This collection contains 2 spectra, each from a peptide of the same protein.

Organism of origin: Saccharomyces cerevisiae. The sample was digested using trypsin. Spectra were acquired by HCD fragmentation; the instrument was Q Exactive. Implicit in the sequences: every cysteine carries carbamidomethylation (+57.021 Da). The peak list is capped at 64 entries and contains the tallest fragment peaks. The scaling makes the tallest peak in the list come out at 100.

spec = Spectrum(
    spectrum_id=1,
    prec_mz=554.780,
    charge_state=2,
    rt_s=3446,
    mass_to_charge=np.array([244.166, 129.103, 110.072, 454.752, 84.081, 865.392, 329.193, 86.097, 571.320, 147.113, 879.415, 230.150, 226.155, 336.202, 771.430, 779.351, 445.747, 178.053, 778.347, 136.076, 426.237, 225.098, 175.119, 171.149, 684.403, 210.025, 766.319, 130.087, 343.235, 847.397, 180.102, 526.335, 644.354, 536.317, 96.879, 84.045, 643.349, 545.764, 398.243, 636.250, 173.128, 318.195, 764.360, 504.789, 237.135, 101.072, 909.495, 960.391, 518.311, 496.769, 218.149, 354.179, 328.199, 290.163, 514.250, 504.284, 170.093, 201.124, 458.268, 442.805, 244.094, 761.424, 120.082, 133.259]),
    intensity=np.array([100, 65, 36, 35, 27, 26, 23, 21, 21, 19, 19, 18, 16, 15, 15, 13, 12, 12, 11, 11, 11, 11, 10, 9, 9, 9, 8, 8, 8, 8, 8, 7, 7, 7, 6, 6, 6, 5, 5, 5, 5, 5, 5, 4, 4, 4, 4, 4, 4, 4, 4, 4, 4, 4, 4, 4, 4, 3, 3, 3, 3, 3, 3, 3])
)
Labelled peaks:
84.05 Imm-E-H2O
84.08 Imm-K-NH3
86.10 Imm-L/I
129.10 y1-H2O+
130.09 y1-NH3+
136.08 Imm-Y
147.11 y1+
226.16 y2-H2O+
230.15 b2+
244.17 y2+
343.24 b3+
458.27 b4+
766.32 y6+
847.40 b7-H2O+
865.39 b7+
879.42 y7+
Best hit: TKIDEYDPK, very high

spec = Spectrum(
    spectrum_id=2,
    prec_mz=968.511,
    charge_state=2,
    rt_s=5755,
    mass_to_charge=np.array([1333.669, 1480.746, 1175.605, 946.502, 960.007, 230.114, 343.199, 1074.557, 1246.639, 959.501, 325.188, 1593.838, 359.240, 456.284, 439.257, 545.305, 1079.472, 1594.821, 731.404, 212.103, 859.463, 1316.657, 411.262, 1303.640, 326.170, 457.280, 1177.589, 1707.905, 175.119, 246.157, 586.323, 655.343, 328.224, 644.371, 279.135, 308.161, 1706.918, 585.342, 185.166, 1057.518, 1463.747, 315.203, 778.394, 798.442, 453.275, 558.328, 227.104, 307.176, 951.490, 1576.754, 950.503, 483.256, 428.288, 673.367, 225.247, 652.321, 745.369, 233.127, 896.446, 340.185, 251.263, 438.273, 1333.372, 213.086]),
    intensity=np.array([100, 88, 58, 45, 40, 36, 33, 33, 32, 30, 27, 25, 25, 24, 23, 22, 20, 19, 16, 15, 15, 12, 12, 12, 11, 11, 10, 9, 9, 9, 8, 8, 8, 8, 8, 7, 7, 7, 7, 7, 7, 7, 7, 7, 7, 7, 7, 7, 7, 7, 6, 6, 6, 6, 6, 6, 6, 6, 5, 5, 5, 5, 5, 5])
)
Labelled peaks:
175.12 y1+
212.10 b2-H2O+
213.09 b2-NH3+
230.11 b2+
246.16 y2+
315.20 a3+
325.19 b3-H2O+
326.17 b3-NH3+
328.22 TLL internal
343.20 b3+
359.24 y3+
428.29 a4+
438.27 b4-H2O+
439.26 b4-NH3+
456.28 b4+
545.31 y5+
585.34 b5-H2O+
586.32 b5-NH3+
644.37 y6+
673.37 b6-NH3+
731.40 y7+
859.46 y8+
946.50 y9+
959.50 prec-H2O++
960.01 prec-NH3++
1057.52 y10-NH3+
1074.56 y10+
1175.61 y11+
1246.64 y12+
1316.66 y13-NH3+
1333.67 y13+
1480.75 y14+
1593.84 y15+
1706.92 y16+
Best hit: QTLLFSATQSQSVADLAR, very high

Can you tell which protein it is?
ATP-dependent RNA helicase HCA4 (HCA4, P20448).

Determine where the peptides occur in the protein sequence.
TKIDEYDPK (28-36), QTLLFSATQSQSVADLAR (220-237).

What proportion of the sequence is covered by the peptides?
27 of 770 amino acid residues (4%).